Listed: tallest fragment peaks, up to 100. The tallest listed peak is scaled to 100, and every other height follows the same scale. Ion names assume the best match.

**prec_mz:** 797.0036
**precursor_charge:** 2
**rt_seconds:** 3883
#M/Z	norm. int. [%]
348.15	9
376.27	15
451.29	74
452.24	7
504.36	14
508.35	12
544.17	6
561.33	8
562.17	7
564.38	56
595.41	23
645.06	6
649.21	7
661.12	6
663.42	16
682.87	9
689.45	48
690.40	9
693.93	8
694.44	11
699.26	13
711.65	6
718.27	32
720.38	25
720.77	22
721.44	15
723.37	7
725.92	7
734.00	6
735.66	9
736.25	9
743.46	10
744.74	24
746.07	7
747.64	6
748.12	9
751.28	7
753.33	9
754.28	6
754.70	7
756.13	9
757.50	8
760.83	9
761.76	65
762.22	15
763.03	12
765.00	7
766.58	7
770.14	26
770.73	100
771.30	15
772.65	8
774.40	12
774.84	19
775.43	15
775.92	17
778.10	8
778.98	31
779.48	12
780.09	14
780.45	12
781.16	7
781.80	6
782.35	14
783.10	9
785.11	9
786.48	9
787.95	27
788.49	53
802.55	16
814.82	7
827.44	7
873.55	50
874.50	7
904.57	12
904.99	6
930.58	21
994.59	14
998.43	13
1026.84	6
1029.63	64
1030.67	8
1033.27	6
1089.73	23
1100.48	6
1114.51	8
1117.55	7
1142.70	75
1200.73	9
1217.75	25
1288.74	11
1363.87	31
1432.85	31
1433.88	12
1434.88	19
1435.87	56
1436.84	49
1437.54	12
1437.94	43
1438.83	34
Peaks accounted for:
376.27  b1
451.29  y1
452.24  y1 isotope
504.36  b2
561.33  b3
564.38  y2
663.42  y3
689.45  b4
690.40  b4 isotope
720.38  y4
788.49  precursor-H2O^2+
802.55  b5
873.55  b6
874.50  b6 isotope
904.57  y6
930.58  b7
1029.63  b8
1030.67  b8 isotope
1089.73  y8
1142.70  b9
1200.73  y9-NH3
1217.75  y9
Peptide call: [TMTpro]-AQGQIAGVIK[TMTpro]
Conf.: firm, 99%
Alternatives: none
Mods: a TMTpro tag on the N-terminus and a TMTpro tag on K10
Chemical formula: C59[13C]14H127N15[15N]4O19
Theoretical neutral mass: 1591.9907 Da
Share of listed intensity explained: 35%
Bonds covered: 9 of 9
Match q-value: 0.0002
Source protein: Repressor CsoR of the copZA operon (KY5_8082c, A0A291QMM9)
Residues: 16-25
Protein's organism: Streptomyces formicae
Residues the ladder does not order: none

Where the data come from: Sampled organism(s): Streptomyces formicae. Sample details: material: whole-cell biomass; medium: SFM agar; time: 5 days growth. The proteins had been digested by trypsin. Fragment spectra were generated by CID and measured on Orbitrap Eclipse. Fragment tolerance: 0.5 m/z.